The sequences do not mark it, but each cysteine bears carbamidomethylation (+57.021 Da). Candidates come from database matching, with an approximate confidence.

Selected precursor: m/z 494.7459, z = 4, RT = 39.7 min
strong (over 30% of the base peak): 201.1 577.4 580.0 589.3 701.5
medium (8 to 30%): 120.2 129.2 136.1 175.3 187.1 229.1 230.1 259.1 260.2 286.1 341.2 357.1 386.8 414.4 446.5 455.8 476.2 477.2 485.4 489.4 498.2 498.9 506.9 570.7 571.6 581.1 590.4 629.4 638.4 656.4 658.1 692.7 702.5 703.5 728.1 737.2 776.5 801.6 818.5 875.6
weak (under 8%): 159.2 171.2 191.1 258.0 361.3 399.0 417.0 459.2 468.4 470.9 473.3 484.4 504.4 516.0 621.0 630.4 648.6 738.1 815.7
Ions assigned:
- 341.2: y3
- 171.2: y3^2
- 498.2: y9^2
- 580.0: y10^2
- 629.4: y11^2
- 658.1: y12^2
- 701.5: y13^2
- 737.2: y14^2
- 229.1: b2
- 357.1: b3
- 504.4: b4
- 129.2: y1-H2O
- 577.4: y16-H2O^3
- 201.1: a2
- 818.5: b15^2 or b8
- 120.2: imm F
- 136.1: imm Y
Best match: DIQFASGVYSRPAQDGHK (0.99)
Modifications: none; Molecular formula: C86H130N26O28; Calculated monoisotopic mass: 1974.9548 Da; Explained intensity: 43%; Backbone bonds with an ion: 9 of 17; Observed mass: 1974.954 Da

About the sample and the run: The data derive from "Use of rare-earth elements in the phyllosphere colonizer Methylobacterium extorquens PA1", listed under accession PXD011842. The material is from Methylorubrum extorquens PA1. Recorded for this sample: strain: PA1; material: bacterial cells. The proteins underwent trypsin digestion. Spectra were acquired by HCD fragmentation; the instrument was Orbitrap Fusion. Fragment tolerance: 0.5 m/z.